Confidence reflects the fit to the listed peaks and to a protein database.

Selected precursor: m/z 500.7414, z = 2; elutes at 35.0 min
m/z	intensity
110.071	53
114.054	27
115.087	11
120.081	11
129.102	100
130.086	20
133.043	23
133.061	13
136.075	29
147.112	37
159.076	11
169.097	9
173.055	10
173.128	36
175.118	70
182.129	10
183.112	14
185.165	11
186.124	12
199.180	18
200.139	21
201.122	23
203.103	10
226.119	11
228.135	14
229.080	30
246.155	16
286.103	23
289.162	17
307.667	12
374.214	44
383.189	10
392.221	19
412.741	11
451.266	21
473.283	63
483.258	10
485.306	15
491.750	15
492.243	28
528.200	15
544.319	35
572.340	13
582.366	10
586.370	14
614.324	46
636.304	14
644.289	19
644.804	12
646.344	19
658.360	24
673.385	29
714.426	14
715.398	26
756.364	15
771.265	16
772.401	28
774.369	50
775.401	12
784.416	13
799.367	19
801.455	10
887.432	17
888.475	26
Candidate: [+42.0106]-ADGGNAVQAR
Match confidence: confident
Modified residues: acetylation on the N-terminus | Theoretical neutral mass: 999.4734 Da | Intensity explained: 27% | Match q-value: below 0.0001 | Taxon: Cricetulus griseus | Observed mass: 999.468 Da | Residues whose order the peaks leave open: none
Peaks accounted for: 114.054 [b1]; 175.118 [y1]; 229.080 [b2]; 246.155 [y2]; 286.103 [b3]; 374.214 [y3]; 473.283 [y4]; 528.200 [b6]; 544.319 [y5]; 658.360 [y6]; 772.401 [y8]; 887.432 [y9]
Likely also present: LSQTSPAGLK (2+), giving 147.112 [y1]; 201.122 [b2]; 485.306 [y5]; 572.340 [y6]; 673.385 [y7]; 888.475 [y9]

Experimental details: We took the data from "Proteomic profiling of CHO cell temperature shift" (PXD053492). Species: Cricetulus griseus. Conditions of this sample: strain: CHO-K1 (monoclonal antibody producing); material: cells; medium: SFM-II; treatment: temperature shift to 31 °C. Proteins were digested with trypsin. Acquisition: HCD on Orbitrap Eclipse.